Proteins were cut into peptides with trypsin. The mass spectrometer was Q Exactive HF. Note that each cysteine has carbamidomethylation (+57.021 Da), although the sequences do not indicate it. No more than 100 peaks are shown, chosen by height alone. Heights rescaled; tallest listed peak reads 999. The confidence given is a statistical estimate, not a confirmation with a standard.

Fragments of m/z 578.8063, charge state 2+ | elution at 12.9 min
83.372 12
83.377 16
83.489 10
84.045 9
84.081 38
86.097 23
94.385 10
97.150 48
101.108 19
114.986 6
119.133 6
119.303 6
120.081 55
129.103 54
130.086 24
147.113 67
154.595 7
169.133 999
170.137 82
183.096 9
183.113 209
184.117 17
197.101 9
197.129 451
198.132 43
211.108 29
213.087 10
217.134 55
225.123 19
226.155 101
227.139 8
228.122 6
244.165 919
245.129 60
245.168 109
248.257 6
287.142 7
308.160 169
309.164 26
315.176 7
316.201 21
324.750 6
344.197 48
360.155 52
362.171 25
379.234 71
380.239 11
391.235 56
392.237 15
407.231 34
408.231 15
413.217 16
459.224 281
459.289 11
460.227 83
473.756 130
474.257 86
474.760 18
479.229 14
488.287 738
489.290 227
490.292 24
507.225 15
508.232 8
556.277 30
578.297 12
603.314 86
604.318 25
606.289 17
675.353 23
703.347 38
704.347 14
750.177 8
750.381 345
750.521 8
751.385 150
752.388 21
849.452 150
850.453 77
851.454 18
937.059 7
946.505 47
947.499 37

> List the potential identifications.
(-17.03)-QVPVFDPFPK [high]

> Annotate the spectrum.
mz,ion
147.11,y1
244.17,y2
391.24,y3
488.29,y4
603.31,y5
750.38,y6
849.45,y7
946.51,y8
473.76,y8(2+)
211.11,b2
308.16,b3
407.23,b4
129.10,y1-18
130.09,y1-17
226.16,y2-18
227.14,y2-17
84.05,a1
183.11,a2
379.23,a4
169.13,internal-VP-28
197.13,internal-VP
213.09,internal-DP
217.13,internal-PF-28
245.13,internal-PF
344.20,internal-PVF
360.16,internal-FDP
362.17,internal-VFD
459.22,internal-PVFD
507.23,internal-FDPF
556.28,internal-PVFDP
703.35,internal-PVFDPF
84.08,imm. K-17
101.11,imm. K
120.08,imm. F
170.14,internal-VP-28 isotope
184.12,a2 isotope
198.13,internal-VP isotope
245.17,y2 isotope
309.16,b3 isotope
380.24,a4 isotope
392.24,y3 isotope
408.23,b4 isotope
460.23,internal-PVFD isotope
474.26,y8(2+) isotope
474.76,y8(2+) 2nd isotope
489.29,y4 isotope
490.29,y4 2nd isotope
508.23,internal-FDPF isotope
604.32,y5 isotope
704.35,internal-PVFDPF isotope
751.39,y6 isotope
752.39,y6 2nd isotope
850.45,y7 isotope
851.45,y7 2nd isotope

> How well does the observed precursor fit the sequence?
Against the calculated m/z of 578.8055, the error is +1.4 ppm.